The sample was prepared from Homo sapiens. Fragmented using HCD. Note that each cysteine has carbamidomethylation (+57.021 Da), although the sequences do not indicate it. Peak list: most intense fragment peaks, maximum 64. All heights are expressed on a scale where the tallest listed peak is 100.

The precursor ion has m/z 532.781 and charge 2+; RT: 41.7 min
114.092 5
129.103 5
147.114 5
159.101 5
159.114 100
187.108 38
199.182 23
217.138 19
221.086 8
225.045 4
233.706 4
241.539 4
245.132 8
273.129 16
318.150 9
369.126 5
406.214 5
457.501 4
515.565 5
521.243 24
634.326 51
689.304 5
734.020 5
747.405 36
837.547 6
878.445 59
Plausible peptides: {"SVMLLDQMK": "confident, 99%"}
Elemental formula: C45H81N11O14S2; Monoisotopic mass: 1063.5406 Da; Explained intensity: 78%; Cleavages seen: 6 of 8; Observed mass: 1063.547 Da; Residues whose order the peaks leave open: S1-V2, Q7-M8
Peak annotations:
ion	m/z
y(1)	147.114
y(3)	406.214
y(4)	521.243
y(5)	634.326
y(6)	747.405
y(7)	878.445
b(2)	187.108
b(3)	318.150
y(1)-H2O	129.103
a(2)	159.114
internal ML-CO	217.138
internal ML	245.132